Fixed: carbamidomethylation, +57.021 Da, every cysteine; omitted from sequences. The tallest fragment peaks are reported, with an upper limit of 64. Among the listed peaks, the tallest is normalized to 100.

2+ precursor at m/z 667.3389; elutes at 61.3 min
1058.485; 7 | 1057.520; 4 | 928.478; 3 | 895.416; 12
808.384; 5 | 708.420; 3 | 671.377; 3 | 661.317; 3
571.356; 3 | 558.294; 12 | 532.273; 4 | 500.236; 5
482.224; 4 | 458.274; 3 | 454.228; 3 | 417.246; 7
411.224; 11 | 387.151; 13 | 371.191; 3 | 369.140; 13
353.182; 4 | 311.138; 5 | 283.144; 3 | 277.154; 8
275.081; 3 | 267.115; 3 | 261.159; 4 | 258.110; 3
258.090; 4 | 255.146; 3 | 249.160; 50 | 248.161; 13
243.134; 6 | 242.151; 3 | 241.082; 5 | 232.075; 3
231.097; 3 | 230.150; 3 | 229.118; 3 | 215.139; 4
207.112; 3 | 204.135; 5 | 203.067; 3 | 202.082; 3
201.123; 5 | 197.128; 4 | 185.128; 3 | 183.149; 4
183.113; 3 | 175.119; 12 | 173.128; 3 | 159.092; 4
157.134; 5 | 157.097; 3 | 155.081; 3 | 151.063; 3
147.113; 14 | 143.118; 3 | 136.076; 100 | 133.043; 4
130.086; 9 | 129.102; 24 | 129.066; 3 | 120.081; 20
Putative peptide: YIEEQIFYTK
Match confidence: near certain
Chemical formula: C64H92N12O19; Theoretical neutral mass: 1332.6602 Da; Bonds covered: 7 of 9; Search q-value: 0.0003; From protein: DUF4954 domain-containing protein (TDE_0846, Q73PF3); Species: Treponema denticola; Measured neutral mass: 1332.663 Da; Order taken from the database: Y1-I2, E4-Q5
Explained peaks: immonium F = 120.08; y1-H2O = 129.10; y1-NH3 = 130.09; immonium Y = 136.08; y1 = 147.11; internal-IE-CO = 215.14; y2-H2O = 230.15; internal-QI = 242.15; internal-IE = 243.13; y2 = 248.16; a2 = 249.16; internal-EQ = 258.11; internal-IF = 261.16; b2 = 277.15; internal-FY-CO = 283.14; internal-FY = 311.14; internal-EQI-H2O = 353.18; internal-EEQ-H2O = 369.14; internal-EQI = 371.19; internal-EEQ = 387.15; y3 = 411.22; internal-IEEQ = 500.24; y4 = 558.29; y5 = 671.38; y7 = 928.48; y8 = 1057.52
Probable second peptide in the scan: GSMYSFEDIER/2 at m/z 667.29, with y1 = 175.12; y3 = 417.25; y4 = 532.27; y5 = 661.32; y6 = 808.38; y7 = 895.42; y8 = 1058.49

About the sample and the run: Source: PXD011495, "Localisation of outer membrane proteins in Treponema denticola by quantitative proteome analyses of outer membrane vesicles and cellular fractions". The sample derives from Treponema denticola ATCC 35405. Recorded for this sample: strain: ATCC 35405. Digestion was done with trypsin. Acquired on Q Exactive.